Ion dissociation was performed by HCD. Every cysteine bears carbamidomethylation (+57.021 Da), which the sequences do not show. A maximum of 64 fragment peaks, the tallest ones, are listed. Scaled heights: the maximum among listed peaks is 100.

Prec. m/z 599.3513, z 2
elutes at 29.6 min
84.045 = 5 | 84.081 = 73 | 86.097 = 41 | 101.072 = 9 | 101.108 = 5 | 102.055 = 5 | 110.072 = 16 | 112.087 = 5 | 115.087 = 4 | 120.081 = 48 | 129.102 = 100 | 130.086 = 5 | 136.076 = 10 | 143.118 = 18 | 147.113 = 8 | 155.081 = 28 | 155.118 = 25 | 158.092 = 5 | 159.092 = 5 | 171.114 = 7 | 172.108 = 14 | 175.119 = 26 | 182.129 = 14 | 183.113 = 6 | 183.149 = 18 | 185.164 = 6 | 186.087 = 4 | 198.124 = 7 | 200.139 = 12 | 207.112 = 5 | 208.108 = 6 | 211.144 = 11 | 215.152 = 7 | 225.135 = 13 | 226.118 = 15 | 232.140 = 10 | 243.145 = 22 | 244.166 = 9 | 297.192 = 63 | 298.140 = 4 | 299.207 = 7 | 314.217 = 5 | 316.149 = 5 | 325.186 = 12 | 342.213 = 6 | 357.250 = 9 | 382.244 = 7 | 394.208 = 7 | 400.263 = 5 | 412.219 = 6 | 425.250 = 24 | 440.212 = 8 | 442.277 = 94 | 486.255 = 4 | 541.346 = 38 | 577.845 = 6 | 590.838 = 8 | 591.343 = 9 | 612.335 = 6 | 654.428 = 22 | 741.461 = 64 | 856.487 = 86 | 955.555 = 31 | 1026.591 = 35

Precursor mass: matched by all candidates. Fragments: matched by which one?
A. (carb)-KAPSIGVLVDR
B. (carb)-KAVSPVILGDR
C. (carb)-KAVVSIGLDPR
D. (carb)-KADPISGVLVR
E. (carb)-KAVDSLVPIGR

(carb)-KAVDSLVPIGR, candidate E. The b and y ions that match come to 5 for A, 7 for B, 7 for C, 5 for D and 12 for E.

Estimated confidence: confident
Ions assigned:
y4: 442.277
y8: 856.487
Imm-K-NH3: 84.081
y7: 741.461
Imm-L/I: 86.097
y5: 541.346
y10: 1026.591
y9: 955.555
y1: 175.119
y4-NH3: 425.250
y6: 654.428
b2: 243.145
int AV-CO: 143.118
int PI-CO: 183.149
b2-NH3: 226.118
b1: 172.108
b2-H2O: 225.135
b3-NH3: 325.186
int PI: 211.144
y2: 232.140
precursor-NH3^2 iso1: 591.343
b4-NH3: 440.212
precursor-NH3^2: 590.838
a2: 215.152
int AV: 171.114
b3: 342.213
Imm-R-NH3: 112.087
y1-NH3: 158.092
a3: 314.217
int DSL: 316.149
Imm-K: 101.108
int DSL-H2O: 298.140